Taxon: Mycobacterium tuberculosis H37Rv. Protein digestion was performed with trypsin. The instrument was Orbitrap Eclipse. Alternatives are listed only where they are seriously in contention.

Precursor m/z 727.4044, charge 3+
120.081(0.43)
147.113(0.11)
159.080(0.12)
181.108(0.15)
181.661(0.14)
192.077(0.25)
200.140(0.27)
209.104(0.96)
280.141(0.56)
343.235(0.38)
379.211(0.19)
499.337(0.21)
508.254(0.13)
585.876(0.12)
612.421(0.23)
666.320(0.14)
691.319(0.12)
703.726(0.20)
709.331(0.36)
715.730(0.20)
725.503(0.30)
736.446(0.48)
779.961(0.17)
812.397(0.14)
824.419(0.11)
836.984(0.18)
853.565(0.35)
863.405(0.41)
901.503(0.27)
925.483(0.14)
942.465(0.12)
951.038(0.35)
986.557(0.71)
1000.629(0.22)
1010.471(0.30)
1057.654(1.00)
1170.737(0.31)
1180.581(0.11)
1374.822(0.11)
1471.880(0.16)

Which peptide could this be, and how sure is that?
AHAVENSPGFLGFQLLRPVK
Estimated probability: 99%

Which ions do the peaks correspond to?
y(9)	1057.654
b(2)	209.104
y(18)++	986.557
b(3)	280.141
y(13)++	736.446
imm F	120.081
b(9)	863.405
y(3)	343.235
b(7)	709.331
y(17)++	951.038
y(7)	853.565
y(10)	1170.737
y(6)	725.503
b(10)	1010.471
y(16)++	901.503
y(5)	612.421
y(8)	1000.629
y(4)	499.337
y(19)+++	703.726
b(4)	379.211
y(15)++	836.984
y(14)++	779.961
y(13)	1471.880
a(2)	181.108
b(5)	508.254
y(10)++	585.876
b(7)-H2O	691.319
y(1)	147.113
y(12)	1374.822
b(12)	1180.581